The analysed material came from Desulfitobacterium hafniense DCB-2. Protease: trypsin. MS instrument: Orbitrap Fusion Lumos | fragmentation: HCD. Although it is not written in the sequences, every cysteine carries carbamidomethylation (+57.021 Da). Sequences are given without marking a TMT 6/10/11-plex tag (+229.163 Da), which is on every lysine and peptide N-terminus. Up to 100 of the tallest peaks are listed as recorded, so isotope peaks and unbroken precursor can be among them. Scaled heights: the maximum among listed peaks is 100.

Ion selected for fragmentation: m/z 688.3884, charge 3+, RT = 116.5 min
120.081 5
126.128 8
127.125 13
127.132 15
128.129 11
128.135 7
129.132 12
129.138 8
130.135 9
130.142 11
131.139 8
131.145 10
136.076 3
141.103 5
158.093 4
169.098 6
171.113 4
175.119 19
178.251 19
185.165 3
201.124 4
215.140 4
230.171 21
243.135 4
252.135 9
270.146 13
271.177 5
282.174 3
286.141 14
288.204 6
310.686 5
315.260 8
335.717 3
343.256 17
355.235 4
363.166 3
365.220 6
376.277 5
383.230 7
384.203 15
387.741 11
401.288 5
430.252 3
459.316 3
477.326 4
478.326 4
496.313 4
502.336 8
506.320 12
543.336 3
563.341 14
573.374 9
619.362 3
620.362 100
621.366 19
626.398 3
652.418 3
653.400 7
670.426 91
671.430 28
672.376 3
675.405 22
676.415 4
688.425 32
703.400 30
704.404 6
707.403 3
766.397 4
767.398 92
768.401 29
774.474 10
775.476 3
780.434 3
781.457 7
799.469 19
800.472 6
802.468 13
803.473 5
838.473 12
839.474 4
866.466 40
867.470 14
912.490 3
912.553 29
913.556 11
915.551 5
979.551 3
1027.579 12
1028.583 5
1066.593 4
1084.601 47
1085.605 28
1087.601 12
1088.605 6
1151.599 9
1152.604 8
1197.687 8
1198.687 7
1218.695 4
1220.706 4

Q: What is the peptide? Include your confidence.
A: IYGGM[+15.9949]VLGDLEPATLLR
Probability correct: 99%

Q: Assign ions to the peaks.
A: reporter ion = 126.128, reporter ion = 127.125, reporter ion = 127.132, reporter ion = 128.129, reporter ion = 128.135, reporter ion = 129.132, reporter ion = 129.138, reporter ion = 130.135, reporter ion = 130.142, reporter ion = 131.139, reporter ion = 131.145, Y immonium = 136.076, internal PA-CO = 141.103, y(1)-NH3 = 158.093, internal PA = 169.098, internal LG = 171.113, y(1) = 175.119, internal TL = 215.140, intact tag = 230.171, internal LE = 243.135, internal PAT-H2O = 252.135, internal PAT = 270.146, y(2)-NH3 = 271.177, internal LGD = 286.141, y(2) = 288.204, a(1) = 315.260, y(6)²⁺ = 335.717, b(1) = 343.256, internal PATL = 383.230, y(3) = 401.288, a(2) = 478.326, internal PATLL = 496.313, y(4) = 502.336, b(2) = 506.320, b(3) = 563.341, y(5) = 573.374, b(4) = 620.362, b(4)+i = 621.366, y(6)-H2O = 652.418, y(6)-NH3 = 653.400, y(6) = 670.426, y(6)+i = 671.430, b(5)-CH4SO = 703.400, b(5)-CH4SO+i = 704.404, b(5) = 767.398, b(5)+i = 768.401, y(7)-H2O = 781.457, y(7) = 799.469, y(7)+i = 800.472, b(6)-CH4SO = 802.468, b(6)-CH4SO+i = 803.473, a(6) = 838.473, a(6)+i = 839.474, b(6) = 866.466, b(6)+i = 867.470, y(8) = 912.553, y(8)+i = 913.556, b(7)-CH4SO = 915.551, b(7) = 979.551, y(9) = 1027.579, y(9)+i = 1028.583, y(10)-H2O = 1066.593, y(10) = 1084.601, y(10)+i = 1085.605, b(9)-CH4SO = 1087.601, b(9)-CH4SO+i = 1088.605, b(9) = 1151.599, b(9)+i = 1152.604, y(11) = 1197.687, y(11)+i = 1198.687

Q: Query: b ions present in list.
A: b1, b2, b3, b4, b5, b6, b7 and b9.

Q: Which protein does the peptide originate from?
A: o-succinylbenzoate synthase (menC, B8FTZ2), residues 131 to 147.

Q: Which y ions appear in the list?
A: y1, y2, y3, y4, y5, y6, y7, y8, y9, y10 and y11.